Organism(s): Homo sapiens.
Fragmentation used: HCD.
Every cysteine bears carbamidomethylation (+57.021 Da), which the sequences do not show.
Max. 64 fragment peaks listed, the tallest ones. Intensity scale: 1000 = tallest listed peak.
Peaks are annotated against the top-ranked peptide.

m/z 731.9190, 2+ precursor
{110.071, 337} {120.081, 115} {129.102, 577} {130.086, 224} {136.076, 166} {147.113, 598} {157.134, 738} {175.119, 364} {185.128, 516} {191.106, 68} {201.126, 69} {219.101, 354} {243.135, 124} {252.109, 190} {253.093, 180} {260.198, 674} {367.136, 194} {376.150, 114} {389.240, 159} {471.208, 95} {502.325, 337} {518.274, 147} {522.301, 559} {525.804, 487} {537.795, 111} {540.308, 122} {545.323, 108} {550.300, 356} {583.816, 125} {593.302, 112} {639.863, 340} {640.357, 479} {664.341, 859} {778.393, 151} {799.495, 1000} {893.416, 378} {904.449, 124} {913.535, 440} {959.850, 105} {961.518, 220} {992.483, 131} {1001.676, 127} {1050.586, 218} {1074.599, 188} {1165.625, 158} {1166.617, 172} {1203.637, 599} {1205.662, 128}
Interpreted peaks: 110.071 = Imm-H; 129.102 = y(1)-H2O; 130.086 = y(1)-NH3; 147.113 = y(1); 157.134 = a(2); 185.128 = b(2); 201.126 = SI internal; 243.135 = LE internal; 252.109 = HN internal; 253.093 = DH internal; 260.198 = y(2); 367.136 = DHN internal; 389.240 = y(3); 502.325 = y(4); 522.301 = a(5); 525.804 = y(9)(2+); 537.795 = b(10)(2+); 550.300 = b(5); 639.863 = y(11)(2+); 664.341 = b(6); 799.495 = y(7); 913.535 = y(8); 961.518 = b(9); 1050.586 = y(9); 1074.599 = b(10); 1165.625 = y(10); 1203.637 = b(11)
Suggested sequence: AILDHNPSILEIK
Match confidence: confident
Modified residues: none | Molecular formula: C66H111N17O20 | Monoisotopic mass: 1461.8191 Da | Precursor mass error: +2.9 ppm | Matched intensity: 74% | Source protein: Rab11 family-interacting protein 4 (RAB11FIP4, Q86YS3) | Order taken from the database: A1-I2, P7-I9